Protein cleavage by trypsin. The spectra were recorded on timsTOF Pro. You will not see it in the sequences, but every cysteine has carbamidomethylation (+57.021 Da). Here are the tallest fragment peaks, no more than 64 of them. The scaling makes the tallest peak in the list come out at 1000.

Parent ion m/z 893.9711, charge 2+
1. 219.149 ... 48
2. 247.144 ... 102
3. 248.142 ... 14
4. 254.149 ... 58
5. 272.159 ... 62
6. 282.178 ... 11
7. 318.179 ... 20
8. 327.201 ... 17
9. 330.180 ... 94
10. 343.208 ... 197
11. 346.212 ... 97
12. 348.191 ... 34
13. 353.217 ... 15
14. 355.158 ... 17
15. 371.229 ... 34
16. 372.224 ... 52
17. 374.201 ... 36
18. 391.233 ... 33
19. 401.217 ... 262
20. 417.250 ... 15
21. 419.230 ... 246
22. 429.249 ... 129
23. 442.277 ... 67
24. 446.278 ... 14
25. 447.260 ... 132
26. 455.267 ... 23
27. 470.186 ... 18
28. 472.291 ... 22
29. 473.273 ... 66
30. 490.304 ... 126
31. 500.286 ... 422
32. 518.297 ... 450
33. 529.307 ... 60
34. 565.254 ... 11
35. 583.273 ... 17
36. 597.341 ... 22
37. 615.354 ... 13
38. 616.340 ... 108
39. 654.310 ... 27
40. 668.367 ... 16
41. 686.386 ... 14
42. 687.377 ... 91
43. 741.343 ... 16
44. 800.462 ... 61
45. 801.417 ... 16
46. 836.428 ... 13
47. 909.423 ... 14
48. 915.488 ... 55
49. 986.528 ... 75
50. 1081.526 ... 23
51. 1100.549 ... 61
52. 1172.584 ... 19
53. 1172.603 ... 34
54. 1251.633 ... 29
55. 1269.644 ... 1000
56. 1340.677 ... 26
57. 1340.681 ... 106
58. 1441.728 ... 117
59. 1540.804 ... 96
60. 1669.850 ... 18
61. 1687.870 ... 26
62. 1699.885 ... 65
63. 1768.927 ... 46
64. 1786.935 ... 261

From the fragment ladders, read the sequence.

The precursor ion at m/z 893.9711 carries charge 2+, so its neutral mass is 1785.928 Da.

y ladder from the C-terminus, baseline water + proton = 19.018:
y(n) 343.208: +324.190 = residues left unassigned
y(n) 442.277: +99.069 = V
y(n) 529.307: +87.030 = S
y(n) 616.340: +87.033 = S
y(n) 687.377: +71.037 = A
y(n) 800.462: +113.085 = L/I
y(n) 915.488: +115.026 = D
y(n) 986.528: +71.040 = A
y(n) 1172.584: +186.056 = maybe A + D, or E + G; order not shown
y(n) 1269.644: +97.060 = P
y(n) 1340.681: +71.037 = A
y(n) 1441.728: +101.047 = T
y(n) 1540.804: +99.076 = V
y(n) 1687.870: +147.066 = F
Remaining mass between the last y ion and MH+: 99.06 = V

With a proton (1.007) as the starting point, the b ladder from the N-terminus reads:
b2 247.144: +246.137 = maybe F + V; order not shown
b3 346.212: +99.068 = V
b4 447.260: +101.048 = T
b5 518.297: +71.037 = A
b6 615.354: +97.057 = P
b7 686.386: +71.032 = A
b8 801.417: +115.031 = D

That gives VFVTAPADADLASSV<gap 324.190>; these steps do not settle the rest. Leu and Ile weigh the same, so both are written L.

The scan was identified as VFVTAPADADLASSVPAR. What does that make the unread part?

- PAR: calculated 324.191, observed 324.190
Its calculated mass is 1785.926 Da, and the precursor gives 1785.928.

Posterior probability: 99%
Matched peaks: a2 (219.149); b2 (247.144); internal VTA-H2O (254.149); internal VTA (272.159); internal FVT-H2O (330.180); y3 (343.208); b3 (346.212); internal FVT (348.191); internal APAD (355.158); internal FVTA (419.230); b4-H2O (429.249); y4 (442.277); b4 (447.260); internal PADAD (470.186); a5 (490.304); b5-H2O (500.286); b5 (518.297); y5 (529.307); internal PADADL (583.273); b6-H2O (597.341); b6 (615.354); y6 (616.340); b7 (686.386); y7 (687.377); y8 (800.462); b8 (801.417); y9 (915.488); y10 (986.528); y12 (1172.584); y13-H2O (1251.633); y13 (1269.644); y14 (1340.681); y15 (1441.728); y16 (1540.804); y17-H2O (1669.850); y17 (1687.870); prec (1786.935)